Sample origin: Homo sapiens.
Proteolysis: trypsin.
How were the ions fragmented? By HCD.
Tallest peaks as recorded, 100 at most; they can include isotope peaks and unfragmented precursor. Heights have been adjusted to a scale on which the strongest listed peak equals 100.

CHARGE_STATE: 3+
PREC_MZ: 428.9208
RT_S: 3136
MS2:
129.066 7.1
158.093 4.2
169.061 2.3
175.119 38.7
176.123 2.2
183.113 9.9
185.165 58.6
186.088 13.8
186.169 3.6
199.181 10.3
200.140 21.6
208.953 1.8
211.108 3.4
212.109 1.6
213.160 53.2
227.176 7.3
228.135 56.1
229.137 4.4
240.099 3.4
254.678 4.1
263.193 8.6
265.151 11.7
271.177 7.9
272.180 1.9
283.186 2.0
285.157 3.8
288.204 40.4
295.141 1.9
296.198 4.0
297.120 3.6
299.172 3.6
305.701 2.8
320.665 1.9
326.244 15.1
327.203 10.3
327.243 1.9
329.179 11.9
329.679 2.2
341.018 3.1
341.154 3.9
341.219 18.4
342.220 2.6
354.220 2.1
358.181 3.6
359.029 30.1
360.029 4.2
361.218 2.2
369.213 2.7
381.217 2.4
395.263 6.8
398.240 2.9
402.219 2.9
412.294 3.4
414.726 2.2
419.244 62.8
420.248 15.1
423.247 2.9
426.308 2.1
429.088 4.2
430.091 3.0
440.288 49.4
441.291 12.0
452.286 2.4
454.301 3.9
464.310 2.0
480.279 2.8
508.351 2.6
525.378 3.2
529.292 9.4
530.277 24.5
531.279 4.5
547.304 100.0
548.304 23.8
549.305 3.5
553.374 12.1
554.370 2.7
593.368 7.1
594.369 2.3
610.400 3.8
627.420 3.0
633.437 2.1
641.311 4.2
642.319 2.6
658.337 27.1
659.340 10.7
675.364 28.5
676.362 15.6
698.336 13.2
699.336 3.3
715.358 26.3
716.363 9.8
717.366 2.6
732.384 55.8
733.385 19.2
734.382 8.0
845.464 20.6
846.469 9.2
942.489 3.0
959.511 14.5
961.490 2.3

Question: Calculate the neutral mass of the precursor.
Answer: With 1.00728 as the proton mass, (m/z − 1.00728) × 3 = 1283.741 Da.

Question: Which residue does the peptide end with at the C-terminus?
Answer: Arginine, i.e. R.

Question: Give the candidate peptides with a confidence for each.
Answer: VLLNIGQQMLR [0.99]

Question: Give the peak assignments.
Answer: 175.119: y1 | 288.204: y2 | 419.244: y3 | 547.304: y4 | 675.364: y5 | 732.384: y6 | 845.464: y7 | 959.511: y8 | 213.160: b2 | 326.244: b3 | 440.288: b4 | 553.374: b5 | 610.400: b6 | 158.093: y1-NH3 | 271.177: y2-NH3 | 402.219: y3-NH3 | 529.292: y4-H2O | 530.277: y4-NH3 | 658.337: y5-NH3 | 715.358: y6-NH3 | 358.181: y6-NH3(2+) | 414.726: y7-NH3(2+) | 942.489: y8-NH3 | 593.368: b6-NH3 | 185.165: a2 | 412.294: a4 | 525.378: a5 | 423.247: parent-NH3(3+) | 186.088: GQ internal | 199.181: LL-CO internal | 200.140: LN-CO internal | 227.176: LL internal | 228.135: LN internal | 285.157: NIG internal | 299.172: IGQ internal | 341.219: LLN internal | 398.240: LNIG internal | 454.301: LLNI internal | 176.123: y1+i | 186.169: a2+i | 229.137: LN internal+i | 272.180: y2-NH3+i | 342.220: LLN internal+i | 420.248: y3+i | 441.291: b4+i | 531.279: y4-NH3+i | 548.304: y4+i | 549.305: y4+2i | 594.369: b6-NH3+i | 659.340: y5-NH3+i | 676.362: y5+i | 716.363: y6-NH3+i | 717.366: y6-NH3+2i | 733.385: y6+i | 734.382: y6+2i | 846.469: y7+i

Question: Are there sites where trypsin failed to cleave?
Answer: None were missed.

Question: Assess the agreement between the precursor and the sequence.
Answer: Calculated m/z: 428.9201; error: +1.7 ppm.

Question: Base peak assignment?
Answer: m/z 547.304, ion y4, the last 4 residues (QMLR), charge 1+.